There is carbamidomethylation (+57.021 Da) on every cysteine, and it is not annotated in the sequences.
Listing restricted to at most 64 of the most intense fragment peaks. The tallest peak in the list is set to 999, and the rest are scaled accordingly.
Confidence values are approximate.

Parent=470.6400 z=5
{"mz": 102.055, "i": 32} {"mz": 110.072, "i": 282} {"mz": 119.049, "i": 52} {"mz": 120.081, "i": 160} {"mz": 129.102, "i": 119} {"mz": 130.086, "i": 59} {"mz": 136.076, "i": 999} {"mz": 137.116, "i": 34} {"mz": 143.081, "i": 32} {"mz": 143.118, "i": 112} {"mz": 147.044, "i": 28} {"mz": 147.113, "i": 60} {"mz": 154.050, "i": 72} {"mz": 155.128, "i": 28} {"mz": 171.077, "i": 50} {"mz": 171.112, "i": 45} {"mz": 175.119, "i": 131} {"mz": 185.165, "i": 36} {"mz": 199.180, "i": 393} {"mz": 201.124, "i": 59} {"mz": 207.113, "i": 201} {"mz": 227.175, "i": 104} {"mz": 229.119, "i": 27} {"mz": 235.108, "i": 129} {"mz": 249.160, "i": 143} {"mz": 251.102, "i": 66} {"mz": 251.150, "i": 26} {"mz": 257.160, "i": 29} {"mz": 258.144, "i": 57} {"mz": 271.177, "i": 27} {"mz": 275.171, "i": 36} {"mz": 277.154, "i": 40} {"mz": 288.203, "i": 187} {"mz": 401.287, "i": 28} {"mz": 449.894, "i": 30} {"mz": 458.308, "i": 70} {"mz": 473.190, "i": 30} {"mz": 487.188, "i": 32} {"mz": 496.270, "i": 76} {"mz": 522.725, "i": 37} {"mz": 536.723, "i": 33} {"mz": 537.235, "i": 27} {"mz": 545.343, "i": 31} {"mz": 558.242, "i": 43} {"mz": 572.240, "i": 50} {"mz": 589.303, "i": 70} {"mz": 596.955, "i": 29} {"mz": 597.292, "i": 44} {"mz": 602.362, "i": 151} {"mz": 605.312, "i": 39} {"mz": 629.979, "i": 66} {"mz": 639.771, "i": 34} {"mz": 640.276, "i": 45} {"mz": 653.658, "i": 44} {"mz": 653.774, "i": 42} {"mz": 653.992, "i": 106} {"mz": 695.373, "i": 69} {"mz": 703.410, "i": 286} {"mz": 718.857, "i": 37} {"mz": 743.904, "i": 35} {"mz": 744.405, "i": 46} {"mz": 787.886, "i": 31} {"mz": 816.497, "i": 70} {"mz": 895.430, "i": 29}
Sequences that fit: {"LLYAVN(+0.98)THCHADHITGSGLLR": "good"}
Elemental formula: C102H161N31O31S
Theoretical neutral mass: 2348.1695 Da
Matched intensity: 66%
Bonds covered: 12 of 20
Observed mass: 2348.164 Da
Residues the ladder does not order: A4-V5, N6-H8, C9-H13
Interpreted peaks:
mz,ion
110.072,imm(H)
136.076,imm(Y)
143.118,int AV-CO
171.112,int AV
175.119,y1
199.180,a2
207.113,int YA-CO
227.175,b2
235.108,int YA
249.160,int LY-CO
251.150,int HI
258.144,int SGL
271.177,y2-NH3
277.154,int LY
288.203,y2
401.287,y3
458.308,y4
545.343,y5
597.292,y16(3+)
602.362,y6
653.992,y18(3+)
703.410,y7
718.857,y13(2+)
816.497,y8
895.430,y16(2+)

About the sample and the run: The biological material was derived from Homo sapiens. Recorded for this sample: material: formalin-fixed paraffin-embedded tumor tissue; clinical group: diffuse large B-cell lymphoma; mixed: patient tumor and super-SILAC cell line standard; extract: tryptic peptides, strong anion exchange fractionation. Proteolysis was carried out with trypsin. Frag. method: HCD.